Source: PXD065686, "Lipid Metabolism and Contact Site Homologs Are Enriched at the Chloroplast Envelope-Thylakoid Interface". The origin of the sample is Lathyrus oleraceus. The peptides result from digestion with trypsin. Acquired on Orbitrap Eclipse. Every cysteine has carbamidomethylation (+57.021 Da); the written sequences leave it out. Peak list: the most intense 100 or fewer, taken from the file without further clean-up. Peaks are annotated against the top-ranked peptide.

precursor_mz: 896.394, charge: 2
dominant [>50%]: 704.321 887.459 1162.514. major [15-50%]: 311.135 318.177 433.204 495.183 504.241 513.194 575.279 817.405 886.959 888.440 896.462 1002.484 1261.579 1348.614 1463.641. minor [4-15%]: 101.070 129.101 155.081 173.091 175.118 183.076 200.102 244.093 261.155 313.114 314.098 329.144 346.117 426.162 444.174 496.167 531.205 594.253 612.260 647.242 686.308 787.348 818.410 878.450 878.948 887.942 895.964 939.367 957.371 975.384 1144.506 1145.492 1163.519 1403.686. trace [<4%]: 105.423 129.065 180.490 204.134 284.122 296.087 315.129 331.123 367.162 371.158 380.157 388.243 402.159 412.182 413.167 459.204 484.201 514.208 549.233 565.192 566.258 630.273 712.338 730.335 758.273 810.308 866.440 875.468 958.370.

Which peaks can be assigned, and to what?
204.134 y2, 261.155 y3, 318.177 y4, 433.204 y5, 504.241 y6, 575.279 y7, 704.321 y8, 817.405 y9, 888.440 y10, 1002.484 y11, 1162.514 y12, 1261.579 y13, 1348.614 y14, 1463.641 y15, 329.144 b3, 444.174 b4, 531.205 b5, 630.273 b6, 975.384 b9, 129.101 y1-H2O, 686.308 y8-H2O, 1144.506 y12-H2O, 1145.492 y12-NH3, 787.348 y16-H2O²⁺, 183.076 b2-H2O, 311.135 b3-H2O, 426.162 b4-H2O, 513.194 b5-H2O, 612.260 b6-H2O, 957.371 b9-H2O, 173.091 a2, 200.102 AQ internal, 244.093 QD internal, 313.114 QDS-H2O internal, 315.129 AQD internal, 331.123 QDS internal, 346.117 CNA internal, 402.159 AQDS internal, 459.204 CNAI internal, 101.070 imm. Q, 818.410 y9+i, 958.370 b9-H2O+i, 1163.519 y12+i

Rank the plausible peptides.
* EAQDSVCNAIEAADGGGK [confident]

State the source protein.
coproporphyrinogen oxidase (KIW84_020037, A0A9D4Y9E5, Pisum sativum), residues 98 to 115.

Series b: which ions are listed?
b3, b4, b5, b6 and b9.